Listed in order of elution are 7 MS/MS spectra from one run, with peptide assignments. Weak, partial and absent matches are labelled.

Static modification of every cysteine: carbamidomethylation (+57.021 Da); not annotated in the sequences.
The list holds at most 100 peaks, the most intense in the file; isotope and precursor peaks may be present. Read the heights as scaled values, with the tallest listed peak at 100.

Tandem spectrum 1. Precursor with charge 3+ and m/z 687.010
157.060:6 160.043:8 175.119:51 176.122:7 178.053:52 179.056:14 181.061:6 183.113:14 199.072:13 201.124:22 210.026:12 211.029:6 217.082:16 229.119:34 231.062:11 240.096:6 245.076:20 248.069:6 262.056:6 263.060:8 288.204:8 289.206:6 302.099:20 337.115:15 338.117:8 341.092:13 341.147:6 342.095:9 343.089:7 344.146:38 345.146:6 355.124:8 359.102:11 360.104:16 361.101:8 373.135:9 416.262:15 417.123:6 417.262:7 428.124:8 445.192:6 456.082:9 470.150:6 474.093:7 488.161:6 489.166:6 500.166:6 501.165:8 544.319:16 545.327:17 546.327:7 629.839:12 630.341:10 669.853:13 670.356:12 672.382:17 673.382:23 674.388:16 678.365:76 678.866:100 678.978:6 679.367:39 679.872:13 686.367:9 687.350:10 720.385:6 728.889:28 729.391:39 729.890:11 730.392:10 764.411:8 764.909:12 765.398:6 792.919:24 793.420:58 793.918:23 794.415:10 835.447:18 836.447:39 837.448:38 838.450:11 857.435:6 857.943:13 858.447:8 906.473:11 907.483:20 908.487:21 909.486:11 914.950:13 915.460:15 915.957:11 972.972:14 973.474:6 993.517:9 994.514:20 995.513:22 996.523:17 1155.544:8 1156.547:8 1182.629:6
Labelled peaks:
- 175.119: y(1) +R
- 629.839: y(12)(2+)
- 678.365: y(13)(2+) +P
- 728.889: y(14)(2+) +T
- 764.411: y(15)(2+) +A
- 792.919: y(16)(2+) +G
- 857.435: y(17)(2+) +E
- 914.950: y(18)(2+) +D
- 229.119: b(2) +LD
- 344.146: b(3) +D
- 669.853: y(13)-NH3(2+)
- 201.124: a(2)
- 302.099: int DEG
- 342.095: int DDE-H2O
- 360.104: int DDE
- 373.135: int DEGA
- 417.123: int DDEG
- 176.122: y(1)+i
- 345.146: b(3)+i
- 630.341: y(12)(2+)+i
- 670.356: y(13)-NH3(2+)+i
- 678.866: y(13)(2+)+i
- 679.367: y(13)(2+)+2i
- 679.872: y(13)(2+)+3i
- 729.391: y(14)(2+)+i
- 729.890: y(14)(2+)+2i
- 730.392: y(14)(2+)+3i
- 764.909: y(15)(2+)+i
- 793.420: y(16)(2+)+i
- 793.918: y(16)(2+)+2i
- 794.415: y(16)(2+)+3i
- 857.943: y(17)(2+)+i
- 858.447: y(17)(2+)+2i
- 915.460: y(18)(2+)+i
- 915.957: y(18)(2+)+2i
Peptide matches:
#1 LDDEGATPPSASGATPMKRR picked at isotope +2 (prob. 90%)
Monoisotopic mass: 2056.0008 Da | Measured neutral mass: 2058.008 Da (M+2 peak)

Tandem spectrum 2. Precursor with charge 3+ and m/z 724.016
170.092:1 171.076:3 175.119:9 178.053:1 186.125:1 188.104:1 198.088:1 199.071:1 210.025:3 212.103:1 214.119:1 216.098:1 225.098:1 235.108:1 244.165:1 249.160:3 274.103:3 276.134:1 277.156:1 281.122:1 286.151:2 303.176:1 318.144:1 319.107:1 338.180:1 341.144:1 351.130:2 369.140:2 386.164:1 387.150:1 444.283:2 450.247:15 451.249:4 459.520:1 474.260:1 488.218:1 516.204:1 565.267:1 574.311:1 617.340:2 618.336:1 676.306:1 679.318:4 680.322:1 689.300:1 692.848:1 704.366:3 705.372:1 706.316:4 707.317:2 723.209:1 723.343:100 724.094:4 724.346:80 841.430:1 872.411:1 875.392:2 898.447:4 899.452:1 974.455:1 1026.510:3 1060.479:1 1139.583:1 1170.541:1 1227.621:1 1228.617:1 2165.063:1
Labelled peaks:
- 175.119: y(1) +R
- 617.340: y(6)
- 704.366: y(7) +S
- 841.430: y(8) +H
- 898.447: y(9) +G
- 1026.510: y(10) +Q
- 1139.583: y(11) +L
- 692.848: y(14)(2+) +ASS
- 216.098: b(2) +QS
- 198.088: b(2)-H2O
- 199.071: b(2)-NH3
- 386.164: b(4)-H2O
- 387.150: b(4)-NH3
- 875.392: b(18)-H2O(2+)
- 188.104: a(2)
- 705.372: y(7)+i
- 899.452: y(9)+i
Peptide matches:
#1 QSTSFYAASSLQGHSGASQVR picked at isotope +1 (prob. 90%)
Monoisotopic mass: 2168.0247 Da | Measured neutral mass: 2169.026 Da (M+1 peak)

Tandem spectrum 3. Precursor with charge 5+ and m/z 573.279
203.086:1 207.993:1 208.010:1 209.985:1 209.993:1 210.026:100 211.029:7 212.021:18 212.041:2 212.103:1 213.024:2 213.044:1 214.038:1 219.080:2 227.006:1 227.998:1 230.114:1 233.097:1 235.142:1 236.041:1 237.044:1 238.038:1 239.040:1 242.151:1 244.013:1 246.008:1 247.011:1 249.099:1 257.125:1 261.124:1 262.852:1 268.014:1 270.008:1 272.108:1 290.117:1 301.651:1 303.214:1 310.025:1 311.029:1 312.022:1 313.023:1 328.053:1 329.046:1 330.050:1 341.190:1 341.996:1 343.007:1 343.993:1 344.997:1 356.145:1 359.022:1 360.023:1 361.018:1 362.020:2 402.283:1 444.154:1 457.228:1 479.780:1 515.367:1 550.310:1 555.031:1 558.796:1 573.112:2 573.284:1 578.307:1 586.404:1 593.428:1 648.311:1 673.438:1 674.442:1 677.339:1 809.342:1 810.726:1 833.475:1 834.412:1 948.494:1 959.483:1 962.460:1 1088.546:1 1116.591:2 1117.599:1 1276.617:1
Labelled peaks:
- 303.214: y(2) +RK
- 402.283: y(3) +V
- 515.367: y(4) +L
- 586.404: y(5) +A
- 673.438: y(6) +S
- 833.475: y(7) +C
- 948.494: y(8) +D
- 1116.591: y(10) +PA
- 558.796: y(10)(2+)
- 1276.617: y(11) +C
- 962.460: y(17)(2+)
- 810.726: y(21)(3+)
- 834.412: y(22)(3+) +A
- 230.114: b(3) +AAS
- 212.103: b(3)-H2O
- 674.442: y(6)+i
- 1117.599: y(10)+i
Peptide matches:
#1 AASMALQQHPDINAHCPADCSALVRK picked at isotope +1 (prob. 60%)
Measured neutral mass: 2861.359 Da (M+1 peak)

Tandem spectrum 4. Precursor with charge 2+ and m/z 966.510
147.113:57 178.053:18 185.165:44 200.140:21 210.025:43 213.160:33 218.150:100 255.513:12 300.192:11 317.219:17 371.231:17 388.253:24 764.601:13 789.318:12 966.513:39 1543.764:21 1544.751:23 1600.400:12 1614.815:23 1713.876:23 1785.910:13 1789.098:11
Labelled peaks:
- 147.113: y(1) +K
- 218.150: y(2) +A
- 317.219: y(3) +V
- 388.253: y(4) +A
- 213.160: b(2) +IV
- 300.192: b(3) +S
- 371.231: b(4) +A
- 1543.764: b(14)
- 1614.815: b(15) +A
- 1713.876: b(16) +V
- 200.140: y(2)-H2O
- 185.165: a(2)
Peptide matches:
#1 IVSALSENREESIDAVAK picked at isotope +1 (prob. 90%)
Monoisotopic mass: 1930.0007 Da | Measured neutral mass: 1931.005 Da (M+1 peak)

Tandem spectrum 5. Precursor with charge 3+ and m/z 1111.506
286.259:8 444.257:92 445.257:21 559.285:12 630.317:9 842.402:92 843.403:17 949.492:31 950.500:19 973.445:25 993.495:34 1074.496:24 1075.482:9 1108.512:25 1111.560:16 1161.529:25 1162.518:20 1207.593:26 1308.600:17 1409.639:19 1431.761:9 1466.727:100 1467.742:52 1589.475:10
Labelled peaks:
- 444.257: y(4)
- 559.285: y(5) +D
- 630.317: y(6) +A
- 842.402: y(8) +PD
- 973.445: y(9) +M
- 1074.496: y(10) +T
- 1161.529: y(11) +S
- 1308.600: y(12) +F
- 1409.639: y(13) +T
- 949.492: b(9)
- 445.257: y(4)+i
- 843.403: y(8)+i
- 950.500: b(9)+i
Peptide matches:
#1 QHPIMAVATPSTACAEADATFSTMPDADPATR picked at isotope +1 (prob. 90%)
Monoisotopic mass: 3330.4955 Da | Measured neutral mass: 3331.496 Da (M+1 peak)

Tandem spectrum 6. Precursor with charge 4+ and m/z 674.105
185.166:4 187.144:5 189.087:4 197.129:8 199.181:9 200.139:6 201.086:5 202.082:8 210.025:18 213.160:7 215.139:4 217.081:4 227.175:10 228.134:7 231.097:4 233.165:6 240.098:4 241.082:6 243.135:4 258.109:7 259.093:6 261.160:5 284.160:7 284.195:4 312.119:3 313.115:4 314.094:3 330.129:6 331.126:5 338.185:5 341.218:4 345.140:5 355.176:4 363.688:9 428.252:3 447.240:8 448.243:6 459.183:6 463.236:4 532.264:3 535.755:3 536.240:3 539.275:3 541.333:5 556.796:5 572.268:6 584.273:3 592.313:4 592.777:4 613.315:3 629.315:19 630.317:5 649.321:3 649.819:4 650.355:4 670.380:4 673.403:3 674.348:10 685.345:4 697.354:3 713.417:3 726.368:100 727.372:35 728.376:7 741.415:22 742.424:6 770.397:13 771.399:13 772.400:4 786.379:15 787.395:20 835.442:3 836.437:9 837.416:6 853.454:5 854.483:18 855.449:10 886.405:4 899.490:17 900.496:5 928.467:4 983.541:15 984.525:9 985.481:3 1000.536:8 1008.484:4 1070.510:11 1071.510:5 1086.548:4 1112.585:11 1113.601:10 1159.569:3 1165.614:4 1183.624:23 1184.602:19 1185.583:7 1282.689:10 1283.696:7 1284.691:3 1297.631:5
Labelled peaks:
- 338.185: y(2) +YR
- 532.264: y(4) +GH
- 629.315: y(5) +P
- 726.368: y(6) +P
- 363.688: y(6)(2+)
- 1070.510: y(9) +SEQ
- 535.755: y(9)(2+)
- 592.777: y(10)(2+) +N
- 1297.631: y(11) +L
- 649.321: y(11)(2+)
- 541.333: b(5)
- 670.380: b(6) +E
- 741.415: b(7) +A
- 983.541: b(9) +LE
- 1112.585: b(10) +E
- 556.796: b(10)(2+)
- 1183.624: b(11) +A
- 592.313: b(11)(2+)
- 1282.689: b(12) +V
- 355.176: y(6)-NH3(2+)
- 697.354: y(12)-NH3(2+)
- 1165.614: b(11)-H2O
- 713.417: a(7)
- 185.166: int VL-CO
- 189.087: int SE-CO
- 199.181: int LL-CO
- 200.139: int LN-CO
- 201.086: int EA
- 202.082: int NS
- 213.160: int VL
- 215.139: int LE-CO
- 217.081: int SE
- 227.175: int LL
- 228.134: int LN
- 231.097: int EE-CO
- 240.098: int EQ-H2O
- 241.082: int EE-H2O
- 243.135: int LE
- 258.109: int EQ
- 259.093: int EE
- 284.195: int LGL
- 312.119: int EEA-H2O
- 313.115: int NSE-H2O
- 330.129: int EEA
- 331.126: int NSE
- 341.218: int LLN
- 345.140: int SEQ
- 428.252: int LLNS
- 459.183: int NSEQ
- 630.317: y(5)+i
- 649.819: y(11)(2+)+i
- 727.372: y(6)+i
- 728.376: y(6)+2i
- 742.424: b(7)+i
- 1071.510: y(9)+i
- 1283.696: b(12)+i
- 1284.691: b(12)+2i
Peptide matches:
#1 KLGLEEALEEAVLLNSEQPPGHYR picked at isotope +1 (prob. 99%)
Monoisotopic mass: 2691.3868 Da | Measured neutral mass: 2692.391 Da (M+1 peak)

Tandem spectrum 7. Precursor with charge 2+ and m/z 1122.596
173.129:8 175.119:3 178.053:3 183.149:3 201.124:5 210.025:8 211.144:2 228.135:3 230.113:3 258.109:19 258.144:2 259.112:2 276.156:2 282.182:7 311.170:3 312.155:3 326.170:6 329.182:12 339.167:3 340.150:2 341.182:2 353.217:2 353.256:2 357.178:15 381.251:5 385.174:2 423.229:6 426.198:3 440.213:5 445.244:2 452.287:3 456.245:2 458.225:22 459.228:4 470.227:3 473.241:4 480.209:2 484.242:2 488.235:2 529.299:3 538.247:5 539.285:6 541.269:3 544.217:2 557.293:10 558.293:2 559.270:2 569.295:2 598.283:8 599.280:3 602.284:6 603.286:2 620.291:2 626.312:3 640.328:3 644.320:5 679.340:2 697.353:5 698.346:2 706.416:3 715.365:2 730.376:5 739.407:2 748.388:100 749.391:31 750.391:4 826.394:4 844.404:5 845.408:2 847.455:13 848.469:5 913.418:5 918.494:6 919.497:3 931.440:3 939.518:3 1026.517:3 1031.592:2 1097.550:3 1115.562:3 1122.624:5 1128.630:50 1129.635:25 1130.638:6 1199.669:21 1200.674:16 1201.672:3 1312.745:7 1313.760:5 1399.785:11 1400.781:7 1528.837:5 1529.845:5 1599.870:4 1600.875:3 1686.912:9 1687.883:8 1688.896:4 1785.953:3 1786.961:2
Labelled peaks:
- 276.156: y(2) +EK
- 423.229: y(3) +F
- 538.247: y(4) +D
- 748.388: y(6) +PL
- 847.455: y(7) +V
- 918.494: y(8) +A
- 1031.592: y(9) +L
- 1128.630: y(10) +P
- 1199.669: y(11) +A
- 1312.745: y(12) +L
- 1399.785: y(13) +S
- 1528.837: y(14) +E
- 1599.870: y(15) +A
- 1686.912: y(16) +S
- 1785.953: y(17) +V
- 201.124: b(2) +TV
- 329.182: b(3) +Q
- 458.225: b(4) +E
- 557.293: b(5) +V
- 644.320: b(6) +S
- 715.365: b(7) +A
- 844.404: b(8) +E
- 931.440: b(9) +S
- 1115.562: b(11) +LA
- 258.144: y(2)-H2O
- 730.376: y(6)-H2O
- 311.170: b(3)-H2O
- 312.155: b(3)-NH3
- 440.213: b(4)-H2O
- 539.285: b(5)-H2O
- 626.312: b(6)-H2O
- 697.353: b(7)-H2O
- 698.346: b(7)-NH3
- 826.394: b(8)-H2O
- 913.418: b(9)-H2O
- 1026.517: b(10)-H2O
- 1097.550: b(11)-H2O
- 173.129: a(2)
- 529.299: a(5)
- 183.149: int PL-CO
- 211.144: int PL
- 228.135: int VQ
- 230.113: int QE-CO
- 258.109: int QE
- 282.182: int LAP
- 326.170: int PLD
- 339.167: int VQE-H2O
- 353.217: int APLA
- 357.178: int VQE
- 381.251: int PLAV
- 456.245: int VQEV
- 473.241: int PLDF
- 602.284: int PLDFE
- 259.112: int QE+i
- 459.228: b(4)+i
- 558.293: b(5)+i
- 603.286: int PLDFE+i
- 749.391: y(6)+i
- 750.391: y(6)+2i
- 845.408: b(8)+i
- 919.497: y(8)+i
- 1129.635: y(10)+i
- 1130.638: y(10)+2i
- 1200.674: y(11)+i
- 1201.672: y(11)+2i
- 1313.760: y(12)+i
- 1400.781: y(13)+i
- 1529.845: y(14)+i
- 1600.875: y(15)+i
- 1786.961: y(17)+i
Peptide matches:
#1 TVQEVSAESLAPLAVPLDFEK picked at isotope +1 (prob. 99%)
Monoisotopic mass: 2242.1733 Da | Measured neutral mass: 2243.177 Da (M+1 peak)

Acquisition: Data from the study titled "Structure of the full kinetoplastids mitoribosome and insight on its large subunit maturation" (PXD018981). The study's record names Leishmania tarentolae and Trypanosoma cruzi cruzi. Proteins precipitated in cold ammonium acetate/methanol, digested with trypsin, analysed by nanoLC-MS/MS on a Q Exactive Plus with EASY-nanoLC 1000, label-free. The proteins had been digested by trypsin. MS2 fragmentation method: HCD.